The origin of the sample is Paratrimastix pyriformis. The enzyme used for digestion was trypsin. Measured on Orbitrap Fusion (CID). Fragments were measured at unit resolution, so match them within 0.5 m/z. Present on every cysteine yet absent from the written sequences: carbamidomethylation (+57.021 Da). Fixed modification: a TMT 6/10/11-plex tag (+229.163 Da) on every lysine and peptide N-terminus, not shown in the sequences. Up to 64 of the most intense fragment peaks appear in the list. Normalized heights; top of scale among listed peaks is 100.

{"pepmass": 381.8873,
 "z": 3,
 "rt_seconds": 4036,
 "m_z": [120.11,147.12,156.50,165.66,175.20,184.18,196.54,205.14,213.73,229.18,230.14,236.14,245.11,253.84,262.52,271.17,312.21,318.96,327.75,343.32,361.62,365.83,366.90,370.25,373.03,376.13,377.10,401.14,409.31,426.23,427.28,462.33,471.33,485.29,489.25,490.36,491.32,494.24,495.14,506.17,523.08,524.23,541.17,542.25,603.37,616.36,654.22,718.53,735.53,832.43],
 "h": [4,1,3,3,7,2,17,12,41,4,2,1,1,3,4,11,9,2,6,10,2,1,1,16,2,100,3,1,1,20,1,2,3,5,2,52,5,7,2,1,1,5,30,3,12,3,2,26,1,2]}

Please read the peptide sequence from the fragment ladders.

The precursor is at m/z 381.8873, its charge is 3+, and its neutral mass is 1142.640 Da.

y series from the C-terminal end, starting value H2O + H+ (19.018):
y1 175.20: +156.18 = R
y2 312.21: +137.01 = H
y3 426.23: +114.02 = N
y4 541.17: +114.94 = D
From the last y ion to the intact peptide (MH+): 602.48 = an unresolved gap

b ladder as read from the N-terminus, with a proton (1.007) as the base:
b1 343.32: +342.31 = L/I with the terminal +229.16
b2 490.36: +147.04 = F
b3 603.37: +113.01 = L/I
b4 718.53: +115.16 = D
Last b -> MH+ - H2O (whole peptide): 407.11 = an unresolved gap

The sequence assigned to this spectrum is LFLDNHR, and its computed mass is 1142.640 Da. Note that the steps do not separate L from I.

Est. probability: 99%
Annotated peaks:
- 120.11: imm(F)
- 175.20: y1
- 213.73: y3 2+
- 271.17: y4 2+
- 312.21: y2
- 327.75: y5 2+
- 343.32: b1
- 376.13: p-H2O 3+
- 426.23: y3
- 427.28: y3 13C
- 462.33: a2
- 485.29: b6 2+
- 490.36: b2
- 491.32: b2 13C
- 524.23: y4-NH3
- 541.17: y4
- 542.25: y4 13C
- 603.37: b3
- 718.53: b4